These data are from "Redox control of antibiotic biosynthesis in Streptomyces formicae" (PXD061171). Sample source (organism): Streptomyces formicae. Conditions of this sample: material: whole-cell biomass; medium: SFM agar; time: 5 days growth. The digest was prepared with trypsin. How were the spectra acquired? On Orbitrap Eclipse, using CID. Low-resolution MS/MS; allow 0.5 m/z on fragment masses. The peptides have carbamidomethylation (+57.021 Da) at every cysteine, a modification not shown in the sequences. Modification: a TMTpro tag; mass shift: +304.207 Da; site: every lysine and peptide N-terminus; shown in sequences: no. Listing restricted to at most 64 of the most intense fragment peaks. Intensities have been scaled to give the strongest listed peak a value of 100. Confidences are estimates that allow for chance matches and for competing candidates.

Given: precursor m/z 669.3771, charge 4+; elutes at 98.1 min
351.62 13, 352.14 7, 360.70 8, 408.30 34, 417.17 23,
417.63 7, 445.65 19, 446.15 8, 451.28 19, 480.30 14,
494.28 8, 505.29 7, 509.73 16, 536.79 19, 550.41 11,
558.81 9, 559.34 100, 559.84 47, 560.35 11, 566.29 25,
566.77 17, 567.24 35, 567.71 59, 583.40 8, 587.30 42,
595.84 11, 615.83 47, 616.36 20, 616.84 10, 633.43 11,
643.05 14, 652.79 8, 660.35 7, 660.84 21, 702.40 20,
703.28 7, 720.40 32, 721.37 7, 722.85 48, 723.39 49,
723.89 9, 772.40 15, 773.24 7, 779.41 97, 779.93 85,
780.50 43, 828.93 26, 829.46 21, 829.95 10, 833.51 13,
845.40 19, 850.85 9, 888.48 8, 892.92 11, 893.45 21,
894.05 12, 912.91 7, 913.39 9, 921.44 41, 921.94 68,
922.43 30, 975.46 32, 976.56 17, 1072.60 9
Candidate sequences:
1. AEQSLGQVLDVVRPVADTFVAR (confidence 0.99)
Modified residues: only the fixed ones | Calculated monoisotopic mass: 2673.4775 Da | Error: +0.7 ppm | Bond coverage: 11 of 21 | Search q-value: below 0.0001 | From protein: Trypsin-co-occurring domain-containing protein (KY5_6429, A0A291QIT7) | Location: 47-68 | Observed mass: 2673.479 Da | Residues the ladder does not order: A1-E2, L9-V11, P14-V15, A16-R22
Ions assigned: {"y7": 779.41, "y14(2+)": 779.93, "y17(2+)": 921.94, "y13(2+) or b11(2+)": 722.85, "y11(2+)": 615.83, "y9": 975.46, "b4": 720.40, "y15(2+)": 828.93, "y16(2+)": 893.45, "b4-H2O": 702.40, "y9 M+1": 976.56, "b12(2+)": 772.40, "b5": 833.51, "y16(3+)": 595.84, "b3": 633.43, "b13(2+)": 850.85, "b2": 505.29, "b4 M+1": 721.37}